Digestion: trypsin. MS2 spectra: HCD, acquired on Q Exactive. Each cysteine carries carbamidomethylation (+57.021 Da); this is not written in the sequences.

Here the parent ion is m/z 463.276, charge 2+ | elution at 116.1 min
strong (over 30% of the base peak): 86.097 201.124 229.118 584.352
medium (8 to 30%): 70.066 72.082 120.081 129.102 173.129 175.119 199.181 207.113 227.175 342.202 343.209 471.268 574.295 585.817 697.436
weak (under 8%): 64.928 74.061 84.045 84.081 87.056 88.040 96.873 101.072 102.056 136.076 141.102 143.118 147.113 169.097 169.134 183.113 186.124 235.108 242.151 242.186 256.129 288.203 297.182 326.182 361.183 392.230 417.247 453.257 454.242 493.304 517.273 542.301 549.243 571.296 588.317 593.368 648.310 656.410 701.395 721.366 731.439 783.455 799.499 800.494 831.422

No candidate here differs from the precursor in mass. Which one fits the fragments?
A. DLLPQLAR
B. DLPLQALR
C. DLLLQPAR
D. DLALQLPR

DLLLQPAR, option C. Per candidate, the matched b and y ions number 5 for A, 4 for B, 7 for C and 3 for D.

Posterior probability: 0.99
Peaks accounted for: immonium P 70.066 | immonium Q-NH3 84.045 | immonium L/I 86.097 | a1 88.040 | immonium Q 101.072 | internal PA-CO 141.102 | internal PA 169.097 | y1 175.119 | internal LL-CO 199.181 | a2 201.124 | internal LL 227.175 | b2 229.118 | internal LQ 242.151 | y3-NH3 326.182 | b3 342.202 | y3 343.209 | y4-H2O 453.257 | y4-NH3 454.242 | y4 471.268 | y5 584.352 | y6 697.436
Probable second peptide in the scan: EHGGVSVFGGVGER (3+, m/z 462.90): y3 361.183 | y5 517.273 | y6 574.295 | y7 721.366